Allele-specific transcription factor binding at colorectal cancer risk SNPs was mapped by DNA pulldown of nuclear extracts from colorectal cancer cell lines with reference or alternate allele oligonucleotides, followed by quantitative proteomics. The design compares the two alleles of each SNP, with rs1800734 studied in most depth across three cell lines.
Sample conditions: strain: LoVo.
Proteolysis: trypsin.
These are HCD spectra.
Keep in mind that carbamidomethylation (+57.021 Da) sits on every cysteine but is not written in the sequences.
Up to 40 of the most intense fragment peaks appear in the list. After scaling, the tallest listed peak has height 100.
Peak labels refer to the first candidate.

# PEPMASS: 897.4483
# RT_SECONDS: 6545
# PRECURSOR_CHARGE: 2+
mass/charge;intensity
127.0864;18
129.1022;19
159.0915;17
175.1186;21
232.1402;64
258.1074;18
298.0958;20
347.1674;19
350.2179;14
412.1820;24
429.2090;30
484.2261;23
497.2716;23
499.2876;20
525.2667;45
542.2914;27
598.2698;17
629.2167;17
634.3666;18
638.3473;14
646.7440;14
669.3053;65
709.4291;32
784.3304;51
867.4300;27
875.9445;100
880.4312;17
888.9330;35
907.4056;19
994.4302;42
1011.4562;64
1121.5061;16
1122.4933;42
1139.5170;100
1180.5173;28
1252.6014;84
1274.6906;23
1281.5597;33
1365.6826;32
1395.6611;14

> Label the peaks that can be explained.
175.1186  y_1
232.1402  y_2
347.1674  y_3
484.2261  y_4
598.2698  y_5
669.3053  y_6
784.3304  y_7
1011.4562  y_9
1139.5170  y_10
1252.6014  y_11
1365.6826  y_12
429.2090  b_4
542.2914  b_5
994.4302  y_9-NH3
1121.5061  y_10-H2O
1122.4933  y_10-NH3
412.1820  b_4-NH3
525.2667  b_5-NH3
638.3473  b_6-NH3
497.2716  b_9-NH3²⁺
888.9330  p-NH3²⁺

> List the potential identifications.
[+43.0058]-AADKLIQNLDANHDGR
Reliability: 0.98
Likely interfering peptide: HCAEMSSNNNFLTWSSNECNKR, charge 3, m/z 896.04; its peaks: b_2 298.0958, b_5 629.2167, y_7 907.4056, y_9 1180.5173, y_10 1281.5597